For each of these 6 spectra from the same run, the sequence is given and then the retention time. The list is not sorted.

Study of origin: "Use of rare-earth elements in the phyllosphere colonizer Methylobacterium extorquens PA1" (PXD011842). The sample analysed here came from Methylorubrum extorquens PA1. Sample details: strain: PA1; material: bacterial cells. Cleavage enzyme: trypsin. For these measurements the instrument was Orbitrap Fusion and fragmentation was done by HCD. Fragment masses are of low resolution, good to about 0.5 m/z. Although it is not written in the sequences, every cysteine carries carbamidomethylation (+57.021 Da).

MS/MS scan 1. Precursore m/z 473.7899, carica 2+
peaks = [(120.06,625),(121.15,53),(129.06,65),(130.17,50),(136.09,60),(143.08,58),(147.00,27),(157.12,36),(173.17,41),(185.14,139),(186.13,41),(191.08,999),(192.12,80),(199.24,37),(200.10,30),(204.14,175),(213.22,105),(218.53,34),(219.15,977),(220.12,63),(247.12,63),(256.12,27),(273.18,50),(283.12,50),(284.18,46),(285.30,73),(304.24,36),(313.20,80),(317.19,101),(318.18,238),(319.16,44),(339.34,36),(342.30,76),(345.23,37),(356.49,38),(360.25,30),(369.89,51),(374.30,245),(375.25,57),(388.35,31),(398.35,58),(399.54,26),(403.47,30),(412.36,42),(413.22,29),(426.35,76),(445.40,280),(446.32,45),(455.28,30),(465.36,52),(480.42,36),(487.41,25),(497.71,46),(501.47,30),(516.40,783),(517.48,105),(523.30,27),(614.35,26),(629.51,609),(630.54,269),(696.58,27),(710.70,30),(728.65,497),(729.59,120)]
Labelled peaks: 204.14: y2 +GK, 317.19: y3 +L, 374.30: y4 +G, 445.40: y5 +A, 516.40: y6 +A, 629.51: y7 +L, 728.65: y8 +V, 219.15: b2 +AF, 318.18: b3 +V, 191.08: a2, 120.06: immonium F, 375.25: y4 iso1, 446.32: y5 iso1, 517.48: y6 iso1, 729.59: y8 iso1
Matches:
1) AFVLAAGLGK (confidence 0.99)
RT: 61.7 min

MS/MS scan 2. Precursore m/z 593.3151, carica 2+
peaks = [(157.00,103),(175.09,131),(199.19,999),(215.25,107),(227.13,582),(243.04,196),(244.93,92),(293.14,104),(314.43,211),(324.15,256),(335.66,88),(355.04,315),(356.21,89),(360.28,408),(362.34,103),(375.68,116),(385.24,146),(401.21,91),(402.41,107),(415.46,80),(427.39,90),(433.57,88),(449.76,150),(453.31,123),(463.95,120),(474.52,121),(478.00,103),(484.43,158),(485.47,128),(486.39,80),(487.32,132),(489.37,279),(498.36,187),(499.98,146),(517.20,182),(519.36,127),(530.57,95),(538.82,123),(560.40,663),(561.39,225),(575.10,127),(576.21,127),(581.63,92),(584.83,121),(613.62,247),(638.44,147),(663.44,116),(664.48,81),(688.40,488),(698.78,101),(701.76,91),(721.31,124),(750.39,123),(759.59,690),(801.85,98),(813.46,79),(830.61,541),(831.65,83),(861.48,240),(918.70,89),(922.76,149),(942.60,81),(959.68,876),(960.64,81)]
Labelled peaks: 175.09: y1 +R, 360.28: y3 +GQ, 489.37: y4 +E, 560.40: y5 +A, 688.40: y6 +Q, 759.59: y7 +A, 830.61: y8 +A, 959.68: y9 +E, 227.13: b2 +IL, 427.39: b4 +EA, 498.36: b5 +A, 813.46: y8-NH3, 199.19: a2, 561.39: y5 iso1, 831.65: y8 iso1, 960.64: y9 iso1
Matches:
1) ILEAAQAEGQR (confidence 0.99)
RT: 27.8 min

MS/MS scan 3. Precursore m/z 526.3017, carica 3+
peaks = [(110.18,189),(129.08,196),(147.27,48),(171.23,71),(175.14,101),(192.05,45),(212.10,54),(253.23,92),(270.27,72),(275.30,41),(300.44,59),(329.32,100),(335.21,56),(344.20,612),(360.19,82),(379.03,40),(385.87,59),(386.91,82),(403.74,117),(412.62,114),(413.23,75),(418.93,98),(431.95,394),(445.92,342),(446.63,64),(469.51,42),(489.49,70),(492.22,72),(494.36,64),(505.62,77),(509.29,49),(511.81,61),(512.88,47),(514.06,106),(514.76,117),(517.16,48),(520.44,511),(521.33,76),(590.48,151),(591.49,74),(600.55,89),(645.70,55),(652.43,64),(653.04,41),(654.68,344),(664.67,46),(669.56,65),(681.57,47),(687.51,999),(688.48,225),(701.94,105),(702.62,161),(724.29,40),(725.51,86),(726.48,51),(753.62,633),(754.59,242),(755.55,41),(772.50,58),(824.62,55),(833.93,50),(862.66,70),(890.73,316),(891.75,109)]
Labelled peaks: 175.14: y1 +R, 489.49: y4 +EGK, 590.48: y5 +T, 687.51: y6 +P, 344.20: y6 2+, 824.62: y7 +H, 654.68: y12 2+, 270.27: b2 +IR, 753.62: b7, 890.73: b8 +H, 445.92: b8 2+, 494.36: b9 2+ +P, 701.94: b13 2+, 669.56: y6-H2O, 253.23: b2-NH3, 600.55: b11-H2O 2+, 520.44: precursor-H2O 3+, 110.18: immonium H, 591.49: y5 iso1, 688.48: y6 iso1, 754.59: b7 iso1, 891.75: b8 iso1
Matches:
1) IRPTITAHPTEGKR (confidence 0.99)
RT: 13.0 min

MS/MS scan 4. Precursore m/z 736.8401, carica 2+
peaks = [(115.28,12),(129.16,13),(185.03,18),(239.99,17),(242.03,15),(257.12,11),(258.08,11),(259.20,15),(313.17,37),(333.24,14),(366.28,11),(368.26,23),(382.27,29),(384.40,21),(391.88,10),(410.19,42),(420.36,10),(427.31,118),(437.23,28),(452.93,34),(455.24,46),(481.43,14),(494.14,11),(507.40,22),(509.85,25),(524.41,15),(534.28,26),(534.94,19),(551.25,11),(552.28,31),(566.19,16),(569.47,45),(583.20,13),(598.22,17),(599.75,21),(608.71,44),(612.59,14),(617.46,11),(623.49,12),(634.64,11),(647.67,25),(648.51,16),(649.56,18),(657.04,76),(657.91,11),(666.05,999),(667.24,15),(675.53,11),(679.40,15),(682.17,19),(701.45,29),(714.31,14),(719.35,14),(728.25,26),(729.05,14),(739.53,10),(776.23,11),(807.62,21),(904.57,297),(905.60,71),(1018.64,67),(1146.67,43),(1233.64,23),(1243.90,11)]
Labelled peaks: 534.28: y5, 904.57: y9, 452.93: y9 2+, 1018.64: y10 +N, 509.85: y10 2+, 1146.67: y12 +GA, 1233.64: y13 +S, 666.05: y14 2+ +P, 701.45: y15 2+ +A, 384.40: b5, 455.24: b6 +A, 569.47: b7 +N, 657.04: y14-H2O 2+, 437.23: b6-H2O, 552.28: b7-NH3, 427.31: a6, 905.60: y9 iso1
Matches:
1) AAPSGANPASDNSGTR (confidence 0.99)
RT: 14.3 min

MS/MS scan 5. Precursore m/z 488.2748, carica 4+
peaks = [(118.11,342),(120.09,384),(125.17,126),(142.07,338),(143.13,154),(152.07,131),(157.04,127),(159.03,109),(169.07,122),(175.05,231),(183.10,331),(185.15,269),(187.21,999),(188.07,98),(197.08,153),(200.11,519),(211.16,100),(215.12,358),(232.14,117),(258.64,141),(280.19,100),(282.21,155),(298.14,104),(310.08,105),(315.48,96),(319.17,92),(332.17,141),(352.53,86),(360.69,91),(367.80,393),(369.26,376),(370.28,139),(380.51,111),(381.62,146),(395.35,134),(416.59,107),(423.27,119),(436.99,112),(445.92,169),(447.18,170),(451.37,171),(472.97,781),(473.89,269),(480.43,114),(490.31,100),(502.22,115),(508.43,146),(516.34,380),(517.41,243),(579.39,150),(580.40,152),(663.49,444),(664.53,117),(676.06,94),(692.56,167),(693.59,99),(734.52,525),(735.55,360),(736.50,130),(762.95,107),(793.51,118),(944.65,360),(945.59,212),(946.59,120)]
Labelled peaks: 175.05: y1 +R, 232.14: y2 +G, 369.26: y3 +H, 516.34: y4 +F, 663.49: y5 +F, 734.52: y6 +A, 944.65: y8 +PI, 472.97: y8 2+, 676.06: y12 2+, 215.12: b2 +LT, 298.14: b3-H2O, 187.21: a2, 367.80: y10 3+ or y6 2+, 120.09: immonium F, 664.53: y5 iso1, 945.59: y8 iso1
Matches:
1) LTTLGNHLGVPIAFFHGR (confidence 0.99)
RT: 76.7 min

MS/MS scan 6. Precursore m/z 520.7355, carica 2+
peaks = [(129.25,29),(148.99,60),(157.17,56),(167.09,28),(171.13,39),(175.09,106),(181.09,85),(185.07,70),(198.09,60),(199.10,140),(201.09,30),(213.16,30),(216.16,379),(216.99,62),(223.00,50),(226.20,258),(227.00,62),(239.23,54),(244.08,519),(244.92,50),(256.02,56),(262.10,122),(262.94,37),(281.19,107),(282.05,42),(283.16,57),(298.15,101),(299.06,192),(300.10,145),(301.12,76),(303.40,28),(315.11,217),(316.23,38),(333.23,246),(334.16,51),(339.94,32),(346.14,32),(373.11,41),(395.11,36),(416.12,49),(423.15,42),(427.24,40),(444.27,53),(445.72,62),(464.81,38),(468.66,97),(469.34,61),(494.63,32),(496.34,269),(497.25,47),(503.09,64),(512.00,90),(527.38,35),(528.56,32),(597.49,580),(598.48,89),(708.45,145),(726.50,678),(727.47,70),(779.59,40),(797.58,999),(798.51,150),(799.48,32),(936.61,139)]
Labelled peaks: 175.09: y1 +R, 262.10: y2 +S, 333.23: y3 +A, 496.34: y4 +Y, 597.49: y5 +T, 726.50: y6 +E, 797.58: y7 +A, 244.08: b2 +NE, 315.11: b3 +A, 444.27: b4 +E, 157.17: y1-H2O, 226.20: b2-H2O, 298.15: b3-NH3, 427.24: b4-NH3, 527.38: b5-H2O, 216.16: a2, 708.45: b6 or y6-H2O, 512.00: precursor-H2O 2+, 497.25: y4 iso1, 598.48: y5 iso1, 727.47: y6 iso1, 798.51: y7 iso1
Matches:
1) NEAETYASR (confidence 0.99)
RT: 14.8 min